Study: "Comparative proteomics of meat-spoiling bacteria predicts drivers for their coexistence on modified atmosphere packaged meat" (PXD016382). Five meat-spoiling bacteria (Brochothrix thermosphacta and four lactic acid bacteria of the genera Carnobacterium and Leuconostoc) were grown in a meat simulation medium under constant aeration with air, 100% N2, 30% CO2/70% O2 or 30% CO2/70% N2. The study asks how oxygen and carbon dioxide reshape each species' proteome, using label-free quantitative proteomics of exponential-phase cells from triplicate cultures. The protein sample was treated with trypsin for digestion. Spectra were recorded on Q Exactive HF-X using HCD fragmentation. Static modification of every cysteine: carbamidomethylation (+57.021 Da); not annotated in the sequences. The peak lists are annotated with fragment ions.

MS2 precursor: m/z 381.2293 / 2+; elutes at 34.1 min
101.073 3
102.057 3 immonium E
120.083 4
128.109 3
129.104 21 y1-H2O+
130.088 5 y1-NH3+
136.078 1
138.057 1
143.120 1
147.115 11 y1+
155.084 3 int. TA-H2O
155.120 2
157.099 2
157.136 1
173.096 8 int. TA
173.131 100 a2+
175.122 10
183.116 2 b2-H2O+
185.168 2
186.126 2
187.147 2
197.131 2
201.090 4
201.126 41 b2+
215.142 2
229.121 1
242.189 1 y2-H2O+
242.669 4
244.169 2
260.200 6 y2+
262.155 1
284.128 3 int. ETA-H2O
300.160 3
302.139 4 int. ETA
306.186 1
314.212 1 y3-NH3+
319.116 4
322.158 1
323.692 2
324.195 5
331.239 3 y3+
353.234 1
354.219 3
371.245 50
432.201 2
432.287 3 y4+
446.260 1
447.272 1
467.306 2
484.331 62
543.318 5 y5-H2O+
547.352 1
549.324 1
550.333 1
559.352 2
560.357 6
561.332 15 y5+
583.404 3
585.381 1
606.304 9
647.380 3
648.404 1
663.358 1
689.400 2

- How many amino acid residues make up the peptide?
  Length: 7 residues.

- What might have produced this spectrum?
  * SIETALK: 0.99